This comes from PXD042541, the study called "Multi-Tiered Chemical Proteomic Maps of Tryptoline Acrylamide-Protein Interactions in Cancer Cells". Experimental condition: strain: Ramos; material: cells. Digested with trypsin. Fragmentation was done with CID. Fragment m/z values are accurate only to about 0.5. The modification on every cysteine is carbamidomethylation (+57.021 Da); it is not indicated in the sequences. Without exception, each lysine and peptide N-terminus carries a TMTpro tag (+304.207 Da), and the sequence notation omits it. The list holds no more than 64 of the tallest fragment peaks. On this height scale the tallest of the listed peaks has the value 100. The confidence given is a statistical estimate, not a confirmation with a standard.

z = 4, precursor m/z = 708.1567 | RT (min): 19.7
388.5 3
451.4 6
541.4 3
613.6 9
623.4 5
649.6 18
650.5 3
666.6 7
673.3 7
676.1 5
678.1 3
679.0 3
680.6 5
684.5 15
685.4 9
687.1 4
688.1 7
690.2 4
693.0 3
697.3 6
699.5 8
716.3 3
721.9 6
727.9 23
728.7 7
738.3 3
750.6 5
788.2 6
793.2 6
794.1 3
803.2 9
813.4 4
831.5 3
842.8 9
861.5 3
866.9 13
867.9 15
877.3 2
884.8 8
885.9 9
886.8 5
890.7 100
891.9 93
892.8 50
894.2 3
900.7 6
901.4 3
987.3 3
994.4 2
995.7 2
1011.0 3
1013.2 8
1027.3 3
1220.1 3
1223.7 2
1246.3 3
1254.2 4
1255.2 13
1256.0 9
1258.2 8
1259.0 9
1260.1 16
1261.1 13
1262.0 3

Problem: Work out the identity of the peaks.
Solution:
451.4,y1
613.6,y6(2+)
649.6,y3
650.5,y3 isotope
678.1,y7(2+)
684.5,b3
685.4,b3 isotope
727.9,b11(3+)
793.2,y9(2+)
803.2,b8(2+)
813.4,b4
831.5,b9(2+)

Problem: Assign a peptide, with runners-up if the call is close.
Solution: YTDEKETEGSKPTK
Probability correct: 99%